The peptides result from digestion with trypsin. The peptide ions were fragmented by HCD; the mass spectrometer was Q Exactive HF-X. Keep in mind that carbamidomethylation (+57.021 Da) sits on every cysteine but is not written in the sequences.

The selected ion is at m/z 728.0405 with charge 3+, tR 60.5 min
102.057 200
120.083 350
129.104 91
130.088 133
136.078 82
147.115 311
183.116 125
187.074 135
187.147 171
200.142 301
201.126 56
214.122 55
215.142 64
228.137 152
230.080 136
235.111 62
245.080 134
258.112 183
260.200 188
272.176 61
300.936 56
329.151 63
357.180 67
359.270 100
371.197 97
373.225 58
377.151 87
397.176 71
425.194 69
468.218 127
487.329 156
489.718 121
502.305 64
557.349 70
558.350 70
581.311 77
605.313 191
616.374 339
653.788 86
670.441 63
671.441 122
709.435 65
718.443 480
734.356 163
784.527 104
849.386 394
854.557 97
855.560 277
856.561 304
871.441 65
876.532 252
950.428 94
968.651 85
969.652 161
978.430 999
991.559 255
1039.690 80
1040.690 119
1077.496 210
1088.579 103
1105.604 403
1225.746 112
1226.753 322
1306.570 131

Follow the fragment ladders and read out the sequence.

The precursor, m/z 728.0405 with charge state 3+, has neutral mass 2181.100 Da.

Start at 19.018 (water plus a proton) and follow the y series from the C-terminus:
y1 147.115: +128.097 = K
y2 260.200: +113.085 = L/I
y3 359.270: +99.070 = V
y4 487.329: +128.059 = Q
y5 616.374: +129.045 = E
y7 876.532: +260.158 = a gap that fits F + L/I (order open)
y8 991.559: +115.027 = D
y9 1105.604: +114.045 = N
Going from the last y ion to the whole peptide (MH+): 1076.50 = a gap that this step does not resolve

The b series is read from the N-terminus and starts from a proton (1.007):
b? 605.313: +604.306 = a gap that this step does not resolve
b? 734.356: +129.043 = E
b? 849.386: +115.030 = D
b? 978.430: +129.044 = E
b? 1077.496: +99.066 = V
b? 1306.570: +229.074 = a gap that fits D + N (order open)

Partial sequence: <gap 604.306>EDEVND<gap 260.158>EQVLK. Mass does not tell L from I, so L stands for either.

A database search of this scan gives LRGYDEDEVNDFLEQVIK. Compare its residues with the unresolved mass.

The gap of 604.306 is LRGYD, calculated 604.297.
The gap of 260.158 is FL, calculated 260.152.
Whole peptide: calculated 2181.059 Da, measured 2181.100.

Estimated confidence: 99%
Peak assignments:
* 102.057 = E immonium
* 120.083 = F immonium
* 129.104 = y1-H2O
* 130.088 = y1-NH3
* 136.078 = Y immonium
* 147.115 = y1
* 200.142 = int QV-CO
* 214.122 = int VN
* 228.137 = int QV
* 230.080 = int ND
* 245.080 = int DE
* 258.112 = int EQ
* 260.200 = y2
* 329.151 = int VND
* 357.180 = int EQV
* 359.270 = y3
* 371.197 = int LEQ
* 377.151 = int NDF
* 425.194 = b7++
* 487.329 = y4
* 489.718 = b8++
* 605.313 = b5
* 616.374 = y5
* 653.788 = b11++
* 734.356 = b6
* 849.386 = b7
* 876.532 = y7
* 950.428 = a8
* 978.430 = b8
* 991.559 = y8
* 1077.496 = b9
* 1088.579 = y9-NH3
* 1105.604 = y9
* 1306.570 = b11